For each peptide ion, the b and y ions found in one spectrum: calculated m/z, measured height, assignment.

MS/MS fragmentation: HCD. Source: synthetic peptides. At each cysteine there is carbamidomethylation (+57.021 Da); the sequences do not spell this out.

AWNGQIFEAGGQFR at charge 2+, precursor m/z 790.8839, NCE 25
m/z: 175.119, I: 5, annotation: y1
m/z: 258.124, I: 28, annotation: b2
m/z: 322.187, I: 6, annotation: y2
m/z: 372.167, I: 11, annotation: b3
m/z: 429.188, I: 8, annotation: b4
m/z: 450.246, I: 2, annotation: y3
m/z: 507.267, I: 7, annotation: y4
m/z: 557.247, I: 14, annotation: b5
m/z: 564.289, I: 28, annotation: y5
m/z: 635.326, I: 32, annotation: y6
m/z: 662.326, I: 7, annotation: y12^2
m/z: 670.331, I: 16, annotation: b6
m/z: 755.365, I: 5, annotation: y13^2
m/z: 764.369, I: 34, annotation: y7
m/z: 817.399, I: 3, annotation: b7
m/z: 911.437, I: 100, annotation: y8
m/z: 946.442, I: 3, annotation: b8
m/z: 1017.479, I: 3, annotation: b9
m/z: 1024.521, I: 55, annotation: y9
m/z: 1074.500, I: 1, annotation: b10
m/z: 1152.580, I: 12, annotation: y10
m/z: 1209.601, I: 31, annotation: y11
m/z: 1259.580, I: 1, annotation: b12
m/z: 1323.644, I: 28, annotation: y12

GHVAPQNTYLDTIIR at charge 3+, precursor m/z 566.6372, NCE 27
m/z: 175.119, I: 7, annotation: y1
m/z: 195.088, I: 14, annotation: b2
m/z: 231.627, I: 2, annotation: b5^2
m/z: 288.203, I: 6, annotation: y2
m/z: 294.156, I: 14, annotation: b3
m/z: 295.656, I: 8, annotation: b6^2
m/z: 352.677, I: 11, annotation: b7^2
m/z: 365.193, I: 29, annotation: b4
m/z: 401.287, I: 6, annotation: y3
m/z: 403.201, I: 35, annotation: b8^2
m/z: 447.258, I: 3, annotation: y7^2
m/z: 484.733, I: 4, annotation: b9^2
m/z: 502.335, I: 29, annotation: y4
m/z: 541.275, I: 3, annotation: b10^2
m/z: 590.305, I: 30, annotation: b6
m/z: 617.362, I: 75, annotation: y5
m/z: 649.312, I: 2, annotation: b12^2
m/z: 667.359, I: 2, annotation: y11^2
m/z: 704.347, I: 19, annotation: b7
m/z: 730.446, I: 100, annotation: y6
m/z: 805.395, I: 23, annotation: b8
m/z: 893.509, I: 63, annotation: y7
m/z: 968.458, I: 12, annotation: b9
m/z: 994.557, I: 12, annotation: y8
m/z: 1108.600, I: 8, annotation: y9

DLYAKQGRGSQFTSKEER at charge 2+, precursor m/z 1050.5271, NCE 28
m/z: 175.119, I: 26, annotation: y1
m/z: 304.162, I: 32, annotation: y2
m/z: 392.182, I: 4, annotation: b3
m/z: 433.204, I: 3, annotation: y3
m/z: 463.219, I: 3, annotation: b4
m/z: 561.299, I: 2, annotation: y4
m/z: 691.345, I: 2, annotation: y12^2
m/z: 719.372, I: 2, annotation: b6
m/z: 749.379, I: 3, annotation: y6
m/z: 755.374, I: 4, annotation: y13^2
m/z: 819.421, I: 3, annotation: y14^2
m/z: 834.429, I: 4, annotation: b15^2
m/z: 854.940, I: 2, annotation: y15^2
m/z: 898.950, I: 2, annotation: b16^2
m/z: 932.495, I: 6, annotation: b8
m/z: 936.472, I: 3, annotation: y16^2
m/z: 963.471, I: 4, annotation: b17^2
m/z: 993.014, I: 100, annotation: y17^2
m/z: 1168.559, I: 5, annotation: y10

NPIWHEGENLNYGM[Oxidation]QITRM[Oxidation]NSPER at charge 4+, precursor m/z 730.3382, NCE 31
m/z: 175.119, I: 46, annotation: y1
m/z: 212.103, I: 22, annotation: b2
m/z: 325.187, I: 41, annotation: b3
m/z: 401.214, I: 16, annotation: y3
m/z: 482.220, I: 26, annotation: b8^2
m/z: 488.246, I: 8, annotation: y4
m/z: 503.740, I: 22, annotation: y8^2
m/z: 539.241, I: 27, annotation: b9^2
m/z: 560.282, I: 19, annotation: y9^2
m/z: 595.783, I: 16, annotation: b10^2
m/z: 602.289, I: 13, annotation: y5
m/z: 624.312, I: 36, annotation: y10^2
m/z: 648.325, I: 15, annotation: b5
m/z: 697.829, I: 27, annotation: y11^2
m/z: 724.009, I: 6, annotation: b18^3
m/z: 726.340, I: 100, annotation: y12^2
m/z: 734.336, I: 5, annotation: b12^2
m/z: 749.325, I: 8, annotation: y6
m/z: 777.368, I: 26, annotation: b6
m/z: 803.362, I: 17, annotation: y20^3
m/z: 807.872, I: 66, annotation: y13^2
m/z: 834.389, I: 22, annotation: b7
m/z: 864.893, I: 57, annotation: y14^2
m/z: 865.389, I: 75, annotation: y21^3
m/z: 872.397, I: 9, annotation: b22^3
m/z: 905.426, I: 9, annotation: y7
m/z: 921.435, I: 16, annotation: y15^2
m/z: 963.432, I: 33, annotation: b8
m/z: 1071.489, I: 8, annotation: y18^2
m/z: 1077.475, I: 33, annotation: b9
m/z: 1190.559, I: 13, annotation: b10
m/z: 1451.673, I: 6, annotation: y12

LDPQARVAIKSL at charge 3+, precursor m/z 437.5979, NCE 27
m/z: 132.102, I: 3, annotation: y1
m/z: 219.134, I: 7, annotation: y2
m/z: 229.118, I: 23, annotation: b2
m/z: 347.229, I: 6, annotation: y3
m/z: 429.282, I: 4, annotation: y8^2
m/z: 460.313, I: 1, annotation: y4
m/z: 493.311, I: 5, annotation: y9^2
m/z: 531.350, I: 1, annotation: y5
m/z: 541.838, I: 100, annotation: y10^2
m/z: 599.351, I: 15, annotation: y11^2
m/z: 851.473, I: 4, annotation: b8
m/z: 857.557, I: 2, annotation: y8
m/z: 985.615, I: 1, annotation: y9

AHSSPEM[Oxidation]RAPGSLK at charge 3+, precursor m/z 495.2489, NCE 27
m/z: 147.113, I: 9, annotation: y1
m/z: 209.103, I: 50, annotation: b2
m/z: 260.197, I: 2, annotation: y2
m/z: 296.135, I: 6, annotation: b3
m/z: 347.229, I: 1, annotation: y3
m/z: 364.724, I: 1, annotation: y7^2
m/z: 383.167, I: 2, annotation: b4
m/z: 404.250, I: 1, annotation: y4
m/z: 438.242, I: 13, annotation: y8^2
m/z: 456.703, I: 1, annotation: b8^2
m/z: 492.222, I: 1, annotation: b9^2
m/z: 501.303, I: 3, annotation: y5
m/z: 551.290, I: 12, annotation: y10^2
m/z: 569.259, I: 1, annotation: b11^2
m/z: 572.340, I: 1, annotation: y6
m/z: 594.806, I: 16, annotation: y11^2
m/z: 609.263, I: 5, annotation: b6
m/z: 612.775, I: 8, annotation: b12^2
m/z: 638.322, I: 100, annotation: y12^2
m/z: 669.317, I: 4, annotation: b13^2
m/z: 706.851, I: 2, annotation: y13^2
m/z: 728.441, I: 1, annotation: y7
m/z: 875.477, I: 1, annotation: y8
m/z: 1004.519, I: 1, annotation: y9
m/z: 1101.572, I: 1, annotation: y10

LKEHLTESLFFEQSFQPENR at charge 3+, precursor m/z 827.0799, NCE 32
m/z: 175.119, I: 11, annotation: y1
m/z: 258.132, I: 2, annotation: y4^2
m/z: 289.162, I: 15, annotation: y2
m/z: 418.204, I: 2, annotation: y3
m/z: 426.235, I: 2, annotation: b7^2
m/z: 508.288, I: 6, annotation: b4
m/z: 515.257, I: 100, annotation: y4
m/z: 526.293, I: 8, annotation: b9^2
m/z: 599.827, I: 13, annotation: b10^2
m/z: 621.372, I: 3, annotation: b5
m/z: 643.316, I: 25, annotation: y5
m/z: 673.361, I: 8, annotation: b11^2
m/z: 737.882, I: 6, annotation: b12^2
m/z: 790.384, I: 35, annotation: y6
m/z: 801.912, I: 6, annotation: b13^2
m/z: 845.428, I: 3, annotation: b14^2
m/z: 851.462, I: 6, annotation: b7
m/z: 877.416, I: 53, annotation: y7
m/z: 938.494, I: 9, annotation: b8
m/z: 1005.475, I: 26, annotation: y8
m/z: 1051.578, I: 17, annotation: b9
m/z: 1134.517, I: 16, annotation: y9
m/z: 1198.647, I: 20, annotation: b10
m/z: 1281.586, I: 12, annotation: y10
m/z: 1345.715, I: 7, annotation: b11
m/z: 1474.758, I: 3, annotation: b12

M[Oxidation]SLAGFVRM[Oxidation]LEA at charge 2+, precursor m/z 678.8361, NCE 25
m/z: 219.098, I: 9, annotation: y2
m/z: 235.075, I: 81, annotation: b2
m/z: 332.182, I: 3, annotation: y3
m/z: 348.159, I: 100, annotation: b3
m/z: 419.196, I: 47, annotation: b4
m/z: 439.731, I: 2, annotation: b8^2
m/z: 476.217, I: 7, annotation: b5
m/z: 479.217, I: 5, annotation: y4
m/z: 513.249, I: 22, annotation: b9^2
m/z: 561.802, I: 7, annotation: y10^2
m/z: 569.791, I: 23, annotation: b10^2
m/z: 623.286, I: 8, annotation: b6
m/z: 634.312, I: 69, annotation: b11^2
m/z: 635.318, I: 56, annotation: y5
m/z: 722.354, I: 7, annotation: b7
m/z: 734.387, I: 27, annotation: y6
m/z: 878.455, I: 6, annotation: b8
m/z: 881.455, I: 14, annotation: y7
m/z: 938.476, I: 81, annotation: y8
m/z: 1009.514, I: 83, annotation: y9
m/z: 1025.491, I: 3, annotation: b9
m/z: 1122.598, I: 21, annotation: y10
m/z: 1138.575, I: 14, annotation: b10
m/z: 1209.630, I: 5, annotation: y11

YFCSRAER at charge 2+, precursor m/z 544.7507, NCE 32
m/z: 175.119, I: 100, annotation: y1
m/z: 266.154, I: 2, annotation: y4^2
m/z: 304.162, I: 5, annotation: y2
m/z: 309.670, I: 10, annotation: y5^2
m/z: 311.139, I: 29, annotation: b2
m/z: 375.199, I: 16, annotation: y3
m/z: 389.685, I: 17, annotation: y6^2
m/z: 463.219, I: 25, annotation: y7^2
m/z: 471.170, I: 11, annotation: b3
m/z: 618.332, I: 5, annotation: y5
m/z: 714.303, I: 8, annotation: b5
m/z: 778.362, I: 12, annotation: y6
m/z: 785.340, I: 5, annotation: b6
m/z: 914.383, I: 66, annotation: b7
m/z: 925.431, I: 2, annotation: y7